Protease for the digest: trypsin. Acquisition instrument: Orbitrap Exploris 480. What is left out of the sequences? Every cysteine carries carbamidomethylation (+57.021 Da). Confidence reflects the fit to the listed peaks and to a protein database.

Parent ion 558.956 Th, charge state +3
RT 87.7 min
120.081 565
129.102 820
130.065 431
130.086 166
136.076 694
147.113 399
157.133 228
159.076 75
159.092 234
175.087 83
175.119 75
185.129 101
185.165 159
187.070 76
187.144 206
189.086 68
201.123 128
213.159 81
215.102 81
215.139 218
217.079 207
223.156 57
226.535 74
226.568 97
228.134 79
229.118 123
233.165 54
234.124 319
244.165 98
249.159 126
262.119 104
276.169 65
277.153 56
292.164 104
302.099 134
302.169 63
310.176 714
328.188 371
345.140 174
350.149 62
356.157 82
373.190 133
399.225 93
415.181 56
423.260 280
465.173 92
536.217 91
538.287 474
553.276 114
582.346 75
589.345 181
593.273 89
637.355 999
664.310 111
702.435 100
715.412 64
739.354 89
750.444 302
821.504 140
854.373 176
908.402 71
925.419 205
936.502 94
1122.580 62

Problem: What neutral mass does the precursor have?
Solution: The m/z less the proton mass (1.00728), all multiplied by 3, is 1673.846 Da.

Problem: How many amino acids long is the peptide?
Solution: It contains 13 residues.

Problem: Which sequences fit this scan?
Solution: NFKYWDAIVDIYK
ID confidence: confident, 99%
Runners-up: none

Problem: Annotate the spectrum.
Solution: 147.113 y1, 310.176 y2, 423.260 y3, 538.287 y4, 637.355 y5, 750.444 y6, 936.502 y8, 1122.580 y9, 262.119 b2, 553.276 b4, 739.354 b5, 925.419 b7, 129.102 y1-H2O, 130.086 y1-NH3, 292.164 y2-H2O, 373.190 b3-NH3, 908.402 b7-NH3, 234.124 a2, 157.133 internal-AI-CO, 159.076 internal-DA-CO, 185.129 internal-AI, 185.165 internal-IV-CO, 187.070 internal-DA, 201.123 internal-DI-CO, 213.159 internal-IV, 215.102 internal-VD, 229.118 internal-DI, 249.159 internal-IY-CO, 276.169 internal-FK, 277.153 internal-IY, 328.188 internal-IVD, 350.149 internal-YW, 399.225 internal-DAIV, 465.173 internal-YWD, 536.217 internal-YWDA, 593.273 internal-KYWD, 120.081 imm F, 136.076 imm Y, 159.092 imm W

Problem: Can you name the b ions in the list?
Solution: b2, b4, b5 and b7.

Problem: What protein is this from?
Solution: Beta-galactosidase (Ferpe_0848, H9UBS1), residues 400 to 412.